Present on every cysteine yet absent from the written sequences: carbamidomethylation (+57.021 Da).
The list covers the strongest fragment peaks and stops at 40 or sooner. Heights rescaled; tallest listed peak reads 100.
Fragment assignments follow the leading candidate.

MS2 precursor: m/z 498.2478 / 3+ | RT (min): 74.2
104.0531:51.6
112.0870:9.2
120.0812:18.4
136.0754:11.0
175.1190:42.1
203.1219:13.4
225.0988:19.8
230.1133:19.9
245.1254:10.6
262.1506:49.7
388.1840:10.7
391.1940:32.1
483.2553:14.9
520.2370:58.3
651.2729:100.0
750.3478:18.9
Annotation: 175.1190: y1 +R; 262.1506: y2 +S; 391.1940: y3 +E; 520.2370: y4 +E; 651.2729: y5 +M; 750.3478: y6 +V; 230.1133: b2 +TQ; 388.1840: b4 +SA; 245.1254: y2-NH3; 483.2553: b5-H2O; 104.0531: Imm-M; 112.0870: Imm-R-NH3
Call: TQSALLEVMEESR, high, 99%
PTMs: none
Elemental formula: C61H105N17O24S
Monoisotopic mass: 1491.7239 Da
Intensity explained: 87%
Bond coverage: 8 of 12

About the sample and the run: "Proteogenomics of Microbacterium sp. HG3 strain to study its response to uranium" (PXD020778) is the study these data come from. In terms of species, the sample is from Microbacterium sp. Recorded for this sample: strain: HG3. Digestion enzyme: trypsin. Measured on Q Exactive HF.